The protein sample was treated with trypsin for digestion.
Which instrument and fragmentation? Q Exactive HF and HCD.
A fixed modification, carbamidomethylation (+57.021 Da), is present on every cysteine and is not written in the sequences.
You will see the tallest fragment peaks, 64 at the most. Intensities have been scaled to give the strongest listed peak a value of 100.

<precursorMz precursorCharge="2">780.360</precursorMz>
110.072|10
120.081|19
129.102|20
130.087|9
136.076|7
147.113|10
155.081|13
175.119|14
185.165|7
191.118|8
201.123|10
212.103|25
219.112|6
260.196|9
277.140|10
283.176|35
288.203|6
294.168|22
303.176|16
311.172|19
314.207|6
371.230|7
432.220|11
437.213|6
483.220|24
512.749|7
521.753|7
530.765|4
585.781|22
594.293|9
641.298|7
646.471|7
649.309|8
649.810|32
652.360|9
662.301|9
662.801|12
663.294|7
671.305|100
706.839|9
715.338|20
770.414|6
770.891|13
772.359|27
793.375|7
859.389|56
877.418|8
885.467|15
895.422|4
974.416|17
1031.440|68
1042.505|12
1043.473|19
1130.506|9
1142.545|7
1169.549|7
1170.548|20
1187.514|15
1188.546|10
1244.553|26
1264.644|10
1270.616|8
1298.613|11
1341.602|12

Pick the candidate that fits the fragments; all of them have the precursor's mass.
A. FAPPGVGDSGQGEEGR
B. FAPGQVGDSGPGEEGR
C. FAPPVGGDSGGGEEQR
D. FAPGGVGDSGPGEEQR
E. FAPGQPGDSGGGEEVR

Chosen: D (FAPGGVGDSGPGEEQR). b and y ions with a match: 5 for A, 8 for B, 7 for C, 13 for D and 6 for E.

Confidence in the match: 0.99
Annotated peaks: 120.081 F immonium; 155.081 int. PG; 175.119 y1+; 191.118 a2+; 212.103 int. PGG; 219.112 b2+; 303.176 y2+; 311.172 int. PGGV; 432.220 y3+; 483.220 int. PGGVGD; 662.301 y14-H2O++; 662.801 y14-H2O++ isotope; 671.305 y14++; 715.338 y6+; 772.359 y7+; 859.389 y8+; 974.416 y9+; 1031.440 y10+; 1130.506 y11+; 1244.553 y13+; 1341.602 y14+